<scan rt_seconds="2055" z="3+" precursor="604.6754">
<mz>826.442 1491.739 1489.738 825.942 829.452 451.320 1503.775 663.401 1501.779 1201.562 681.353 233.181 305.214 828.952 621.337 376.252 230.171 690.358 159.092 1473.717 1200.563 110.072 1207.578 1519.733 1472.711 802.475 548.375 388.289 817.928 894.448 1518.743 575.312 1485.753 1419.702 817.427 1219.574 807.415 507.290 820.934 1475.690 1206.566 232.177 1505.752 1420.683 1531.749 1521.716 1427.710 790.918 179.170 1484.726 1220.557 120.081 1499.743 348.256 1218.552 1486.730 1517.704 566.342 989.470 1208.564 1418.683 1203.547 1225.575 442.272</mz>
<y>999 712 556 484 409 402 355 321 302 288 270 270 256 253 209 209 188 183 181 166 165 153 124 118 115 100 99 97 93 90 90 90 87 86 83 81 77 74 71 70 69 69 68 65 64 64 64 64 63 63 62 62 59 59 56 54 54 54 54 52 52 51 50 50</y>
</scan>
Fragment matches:
* 451.320 = y1 +K(tmtpro)
* 566.342 = y2 +D
* 663.401 = y3 +P
* 376.252 = b1 +(tmtpro)-A
* 507.290 = b2 +M
* 621.337 = b3 +N
* 807.415 = b4 +W
* 894.448 = b5 +S
* 575.312 = b7 2+ +VR
* 681.353 = b9 2+ +PD
* 802.475 = y4-NH3
* 348.256 = a1
* 159.092 = immonium W
* 305.214 = cleaved tag
Interpretation: (tmtpro)-AMNWSVRPDK(tmtpro), probability 99%
Formula: C68[13C]14H132N18[15N]4O21S
Calculated monoisotopic mass: 1811.0009 Da
Bonds covered: 8 of 9
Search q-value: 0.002
Protein match: DDB1- and CUL4-associated factor 7 (DCAF7, P61962)
Neutral mass: 1811.004 Da
Residues whose order the peaks leave open: V6-R7

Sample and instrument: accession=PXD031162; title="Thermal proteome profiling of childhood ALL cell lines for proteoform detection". Sample from Homo sapiens. Cells heated 3 min at 8 temperatures (41–63 °C), freeze-thaw lysis, soluble fraction digested with Lys-C/trypsin, TMTpro 16-plex labeled (two cell lines per set), HiRIEF fractionation (pI 3-10), nanoLC C18 on Q Exactive HF, DDA top5 HCD. Digestion: trypsin. For these measurements the instrument was Q Exactive HF and fragmentation was done by HCD.